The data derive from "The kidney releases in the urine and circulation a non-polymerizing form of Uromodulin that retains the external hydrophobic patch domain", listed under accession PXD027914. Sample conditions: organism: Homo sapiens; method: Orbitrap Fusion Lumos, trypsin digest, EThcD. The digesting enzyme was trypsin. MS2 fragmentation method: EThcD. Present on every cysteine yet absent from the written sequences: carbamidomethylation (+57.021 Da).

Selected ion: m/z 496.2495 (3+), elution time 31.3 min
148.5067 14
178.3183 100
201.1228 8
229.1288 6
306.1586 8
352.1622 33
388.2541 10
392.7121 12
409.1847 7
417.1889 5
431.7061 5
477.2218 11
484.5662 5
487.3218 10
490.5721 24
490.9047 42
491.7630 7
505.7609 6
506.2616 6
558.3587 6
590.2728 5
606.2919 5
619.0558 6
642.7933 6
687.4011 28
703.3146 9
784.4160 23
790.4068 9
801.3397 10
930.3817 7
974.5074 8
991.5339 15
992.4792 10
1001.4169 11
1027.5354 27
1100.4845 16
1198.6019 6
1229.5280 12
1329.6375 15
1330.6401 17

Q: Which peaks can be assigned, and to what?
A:
m/z 306.1586: y2 +MR
m/z 477.2218: y4 +NG
m/z 703.3146: y6 +PE
m/z 352.1622: y6++
m/z 409.1847: y7++ +N
m/z 801.3397: z7
m/z 930.3817: z8 +E
m/z 1001.4169: z9 +A
m/z 1100.4845: z10 +V
m/z 1229.5280: z11 +E
m/z 784.4160: b7
m/z 392.7121: b7++
m/z 505.7609: b9++ +PE
m/z 388.2541: c3 +KLE
m/z 487.3218: c4 +V
m/z 558.3587: c5 +A
m/z 687.4011: c6 +E
m/z 1027.5354: c9 +NPE
m/z 1198.6019: c11 +NG
m/z 1329.6375: c12 +M
m/z 490.5721: precursor-NH3+++
m/z 490.9047: precursor-NH3+++ isotope
m/z 506.2616: b9++ isotope
m/z 1330.6401: c12 isotope

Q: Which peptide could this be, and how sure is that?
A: KLEVAENPENGMR
Confidence: very strong, 99%
Close rivals: none

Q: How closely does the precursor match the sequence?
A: The theoretical m/z is 496.2488, which gives an error of +1.4 ppm.